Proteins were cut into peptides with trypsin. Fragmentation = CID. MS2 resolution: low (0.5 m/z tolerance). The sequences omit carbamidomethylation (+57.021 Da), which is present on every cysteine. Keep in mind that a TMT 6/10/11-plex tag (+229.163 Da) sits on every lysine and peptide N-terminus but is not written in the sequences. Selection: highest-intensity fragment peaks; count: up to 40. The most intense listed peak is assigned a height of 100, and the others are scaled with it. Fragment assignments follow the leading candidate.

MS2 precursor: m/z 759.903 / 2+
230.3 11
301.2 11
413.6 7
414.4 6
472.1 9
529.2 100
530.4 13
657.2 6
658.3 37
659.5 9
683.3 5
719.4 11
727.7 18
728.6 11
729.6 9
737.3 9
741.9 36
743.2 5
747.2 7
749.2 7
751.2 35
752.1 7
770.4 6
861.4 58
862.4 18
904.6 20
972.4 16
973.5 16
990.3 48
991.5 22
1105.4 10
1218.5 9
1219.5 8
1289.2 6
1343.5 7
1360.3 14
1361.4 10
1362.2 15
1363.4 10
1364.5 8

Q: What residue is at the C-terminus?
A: Lysine (K).

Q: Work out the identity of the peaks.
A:
b1	301.2
b3	529.2
b3 13C	530.4
b4	658.3
b5-H2O	737.3
y4-NH3	747.2
parent-H2O++	751.2
y5	861.4
y5 13C	862.4
y6-H2O	972.4
y6	990.3
y7	1105.4
y8	1218.5
y8 13C	1219.5

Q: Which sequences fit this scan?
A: AIDEPNNCK
Conf.: 98%

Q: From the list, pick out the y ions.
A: y5, y6, y7 and y8.